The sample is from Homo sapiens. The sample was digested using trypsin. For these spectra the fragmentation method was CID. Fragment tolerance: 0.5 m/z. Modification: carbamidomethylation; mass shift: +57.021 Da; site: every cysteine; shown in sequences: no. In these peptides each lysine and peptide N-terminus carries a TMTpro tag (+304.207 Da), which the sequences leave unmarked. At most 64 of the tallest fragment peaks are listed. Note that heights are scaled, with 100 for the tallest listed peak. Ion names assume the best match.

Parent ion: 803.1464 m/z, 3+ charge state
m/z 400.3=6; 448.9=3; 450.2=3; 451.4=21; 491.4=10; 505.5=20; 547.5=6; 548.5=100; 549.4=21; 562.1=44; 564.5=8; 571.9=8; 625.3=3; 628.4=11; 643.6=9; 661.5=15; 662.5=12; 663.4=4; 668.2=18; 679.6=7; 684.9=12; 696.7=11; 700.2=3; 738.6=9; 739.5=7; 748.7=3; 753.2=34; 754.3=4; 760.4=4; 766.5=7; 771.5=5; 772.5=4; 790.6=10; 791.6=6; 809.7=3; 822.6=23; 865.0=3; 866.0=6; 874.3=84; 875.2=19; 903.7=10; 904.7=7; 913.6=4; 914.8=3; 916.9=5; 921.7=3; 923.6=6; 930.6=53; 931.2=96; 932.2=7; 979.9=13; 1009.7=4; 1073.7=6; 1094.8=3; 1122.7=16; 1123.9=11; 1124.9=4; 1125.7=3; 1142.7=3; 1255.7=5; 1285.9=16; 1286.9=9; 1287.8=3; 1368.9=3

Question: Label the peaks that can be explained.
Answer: y(1) +K = 451.4 | y(2) +P = 548.5 | y(3) +I = 661.5 | y(4) +E = 790.6 | y(5) +L = 903.7 | y(7) +GI = 1073.7 | y(9) +PD = 1285.9 | y(9)^2 = 643.6 | y(10)^2 +L = 700.2 | b(4)^2 = 400.3 | b(5)^2 +P = 448.9 | b(6) +L = 1009.7 | b(6)^2 = 505.5 | b(7) +L = 1122.7 | b(7)^2 = 562.1 | b(9)^2 +PD = 668.2 | b(10)^2 +G = 696.7 | b(11)^2 +I = 753.2 | b(12)^2 +L = 809.7 | b(13)^2 +E = 874.3 | b(14)^2 +I = 930.6 | b(14)-H2O^2 = 921.7 | a(4) = 771.5 | y(2) iso1 = 549.4 | y(4) iso1 = 791.6 | y(5) iso1 = 904.7 | b(7) iso1 = 1123.9 | y(9) iso1 = 1286.9

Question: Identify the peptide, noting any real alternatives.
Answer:
1. DLEHPLLPDGILEIPK, 0.99

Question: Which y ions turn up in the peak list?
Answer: y1, y2, y3, y4, y5, y7, y9 and y10.

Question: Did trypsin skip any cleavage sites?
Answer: Count: 0.

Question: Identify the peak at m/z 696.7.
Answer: It is b(10)^2 at m/z 696.7: the first 10 residues (DLEHPLLPDG), charge 2+.

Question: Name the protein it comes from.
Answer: RecQ-mediated genome instability protein 1 (RMI1, Q9H9A7), residues 63 to 78.